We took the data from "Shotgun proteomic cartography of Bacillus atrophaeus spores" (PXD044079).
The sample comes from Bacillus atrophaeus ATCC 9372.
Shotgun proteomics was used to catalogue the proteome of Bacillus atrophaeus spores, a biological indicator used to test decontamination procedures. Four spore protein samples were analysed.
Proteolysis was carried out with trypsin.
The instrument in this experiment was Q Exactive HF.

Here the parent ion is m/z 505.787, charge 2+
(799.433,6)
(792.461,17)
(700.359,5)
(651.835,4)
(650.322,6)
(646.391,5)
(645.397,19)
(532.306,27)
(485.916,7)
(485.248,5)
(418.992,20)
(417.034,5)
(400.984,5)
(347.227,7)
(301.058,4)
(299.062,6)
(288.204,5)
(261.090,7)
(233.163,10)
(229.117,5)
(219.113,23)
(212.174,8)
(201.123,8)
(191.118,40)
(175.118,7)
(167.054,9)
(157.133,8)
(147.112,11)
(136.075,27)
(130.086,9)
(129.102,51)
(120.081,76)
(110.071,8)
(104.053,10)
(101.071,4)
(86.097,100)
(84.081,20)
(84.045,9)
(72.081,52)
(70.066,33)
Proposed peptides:
  AFFLGQSIK	high, 99%
Theoretical neutral mass: 1009.5597 Da
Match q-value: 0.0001
From protein: YugS (BATR1942_13485, A0ABN3ZC52)
Residues: 272-280
Taxon: Bacillus atrophaeus
Assignments: imm L/I 86.097 | imm F 120.081 | y1-H2O 129.102 | a2 191.118 | y5 532.306 | b2 219.113 | imm K-NH3 84.081 | y6 645.397 | y7 792.461 | y1 147.112 | y1-NH3 130.086 | imm Q-NH3 84.045 | internal-SI 201.123 | y3 347.227 | imm Q 101.071